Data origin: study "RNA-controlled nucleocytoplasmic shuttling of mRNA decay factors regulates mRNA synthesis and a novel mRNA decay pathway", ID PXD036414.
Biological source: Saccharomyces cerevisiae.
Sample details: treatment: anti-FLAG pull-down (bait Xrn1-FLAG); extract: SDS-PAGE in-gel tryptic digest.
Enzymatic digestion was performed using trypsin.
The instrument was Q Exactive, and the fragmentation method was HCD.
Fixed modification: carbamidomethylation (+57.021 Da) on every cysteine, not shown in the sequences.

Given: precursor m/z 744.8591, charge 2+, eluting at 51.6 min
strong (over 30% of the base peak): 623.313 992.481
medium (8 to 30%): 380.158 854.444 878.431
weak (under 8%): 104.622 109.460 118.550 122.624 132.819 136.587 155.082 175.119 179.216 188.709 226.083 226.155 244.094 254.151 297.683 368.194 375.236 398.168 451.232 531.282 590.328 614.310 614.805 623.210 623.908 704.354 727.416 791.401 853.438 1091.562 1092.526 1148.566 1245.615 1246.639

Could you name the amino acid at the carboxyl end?
It is arginine (R).

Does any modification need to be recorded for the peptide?
None to report.

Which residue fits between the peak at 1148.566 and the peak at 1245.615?
A residue mass of 97.053, that of proline (P), matches the observed gap of 97.049.

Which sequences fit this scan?
ENPGVNSSNSGAVTR
Certainty: confident, 99%
Other possibilities: none close

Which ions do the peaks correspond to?
623.313 y13²⁺ | 992.481 y10 | 878.431 y9 | 380.158 b4-H2O | 614.805 y13-NH3²⁺ | 1245.615 y13 | 791.401 y8 | 368.194 internal-NPGV | 1091.562 y11 | 226.083 b2-H2O | 254.151 internal-PGV | 244.094 b2 | 398.168 b4 | 155.082 internal-PG | 1148.566 y12 | 175.119 y1 | 614.310 y13-H2O²⁺ | 375.236 y3 | 590.328 y6

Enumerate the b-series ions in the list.
b2 and b4.

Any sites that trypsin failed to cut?
No missed sites.